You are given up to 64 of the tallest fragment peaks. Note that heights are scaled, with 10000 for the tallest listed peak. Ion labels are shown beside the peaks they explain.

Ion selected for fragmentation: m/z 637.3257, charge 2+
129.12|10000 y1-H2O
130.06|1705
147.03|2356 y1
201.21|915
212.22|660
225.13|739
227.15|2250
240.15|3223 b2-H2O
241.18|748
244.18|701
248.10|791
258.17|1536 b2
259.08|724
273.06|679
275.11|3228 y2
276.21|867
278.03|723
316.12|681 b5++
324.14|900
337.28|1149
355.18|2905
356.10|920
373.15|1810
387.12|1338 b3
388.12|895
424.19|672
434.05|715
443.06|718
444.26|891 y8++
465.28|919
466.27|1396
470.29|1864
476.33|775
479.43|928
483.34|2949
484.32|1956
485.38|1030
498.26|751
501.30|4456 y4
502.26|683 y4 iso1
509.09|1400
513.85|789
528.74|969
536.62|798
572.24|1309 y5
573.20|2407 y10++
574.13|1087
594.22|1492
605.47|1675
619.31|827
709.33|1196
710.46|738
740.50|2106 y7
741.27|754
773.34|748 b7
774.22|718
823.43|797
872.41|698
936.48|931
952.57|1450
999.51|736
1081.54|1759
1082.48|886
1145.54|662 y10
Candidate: KEEM(ox)PAAPEKK (very high)
Modifications: oxidation on M4 | Calculated mass: 1272.6384 Da | Precursor mass error: -1.2 ppm | Bond coverage: 9 of 10 | Protein's organism: Mus musculus | Stretches of unproven order: P8-E9

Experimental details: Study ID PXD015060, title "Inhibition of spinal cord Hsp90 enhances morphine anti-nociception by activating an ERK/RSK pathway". The sample was obtained from Mus musculus. The sample: material: spinal cord lysate; extract: SDS-PAGE gel slice, in-gel trypsin digest. Analysis was carried out on Orbitrap Fusion Lumos. MS2 resolution: low (0.5 m/z tolerance).